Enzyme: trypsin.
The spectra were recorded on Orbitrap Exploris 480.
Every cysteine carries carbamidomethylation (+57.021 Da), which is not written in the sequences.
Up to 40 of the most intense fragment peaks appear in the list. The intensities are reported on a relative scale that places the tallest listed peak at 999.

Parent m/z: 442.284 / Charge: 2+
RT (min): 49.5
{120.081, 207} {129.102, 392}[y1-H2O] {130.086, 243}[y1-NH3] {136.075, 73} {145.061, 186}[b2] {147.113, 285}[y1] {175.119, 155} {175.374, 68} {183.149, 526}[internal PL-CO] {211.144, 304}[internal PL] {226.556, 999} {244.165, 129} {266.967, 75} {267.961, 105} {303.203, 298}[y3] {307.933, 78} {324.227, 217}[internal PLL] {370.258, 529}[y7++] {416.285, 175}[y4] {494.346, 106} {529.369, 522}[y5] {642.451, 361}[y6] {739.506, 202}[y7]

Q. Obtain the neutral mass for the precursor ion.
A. Evaluating 2 × (m/z − 1.00728) gives 882.553 Da.

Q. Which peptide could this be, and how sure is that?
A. GSPLLIGVK (0.99)

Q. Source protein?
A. glutamine--fructose-6-phosphate transaminase (isomerizing) (DAEQUDRAFT_763361, A0A165SEB3, Daedalea quercina), residues 186 to 194 (shared; other genes: 1).